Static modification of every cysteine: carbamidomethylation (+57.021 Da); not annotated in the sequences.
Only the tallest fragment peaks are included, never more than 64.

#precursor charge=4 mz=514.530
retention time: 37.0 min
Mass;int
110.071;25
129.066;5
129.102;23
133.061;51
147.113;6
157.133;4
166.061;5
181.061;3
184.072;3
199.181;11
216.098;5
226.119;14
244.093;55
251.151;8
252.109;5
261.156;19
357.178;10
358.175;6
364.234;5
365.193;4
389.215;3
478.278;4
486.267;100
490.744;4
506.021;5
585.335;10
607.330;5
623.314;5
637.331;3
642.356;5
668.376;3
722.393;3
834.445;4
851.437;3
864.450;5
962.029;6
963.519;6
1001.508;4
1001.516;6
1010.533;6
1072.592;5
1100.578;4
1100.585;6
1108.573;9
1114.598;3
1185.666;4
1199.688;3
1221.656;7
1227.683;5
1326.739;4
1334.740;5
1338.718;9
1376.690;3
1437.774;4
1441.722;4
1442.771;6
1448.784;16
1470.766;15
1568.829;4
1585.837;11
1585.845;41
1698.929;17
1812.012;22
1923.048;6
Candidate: DQLIHNLLKEEHVPQNK
Probability correct: 99%
PTMs: none
Calculated monoisotopic mass: 2054.0909 Da
Share of listed intensity explained: 69%
Bond coverage: 15 of 16
Precursor neutral mass: 2054.091 Da
Order not shown by the fragments: D1-Q2
Identified fragments:
| m/z | ion |
|---|---|
| 486.267 | y4 |
| 244.093 | b2 |
| 1585.845 | y13 |
| 110.071 | immonium H |
| 129.102 | y1-H2O |
| 1812.012 | y15 |
| 261.156 | y2 |
| 1698.929 | y14 |
| 1448.784 | y12 |
| 1470.766 | b12 |
| 226.119 | int(PQ) |
| 585.335 | y5 |
| 357.178 | b3 |
| 1108.573 | y9 |
| 251.151 | int(IH) |
| 1221.656 | y10 |
| 1442.771 | a12 |
| 147.113 | y1 |
| 962.029 | y16-NH3 2+ |
| 1923.048 | y16-NH3 |
| 252.109 | int(HN) |
| 364.234 | int(LIH) |
| 1334.740 | y11 |
| 216.098 | a2 |
| 834.445 | b7 |
| 478.278 | int(LIHN) |
| 1568.829 | y13-NH3 |
| 365.193 | int(IHN) |
| 490.744 | y8 2+ |
| 722.393 | y6 |
| 389.215 | y3 |
| 851.437 | y7 |

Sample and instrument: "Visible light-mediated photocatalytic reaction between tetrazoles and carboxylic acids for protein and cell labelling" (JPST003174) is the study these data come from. The proteins were cleaved with trypsin. For these spectra the fragmentation method was HCD.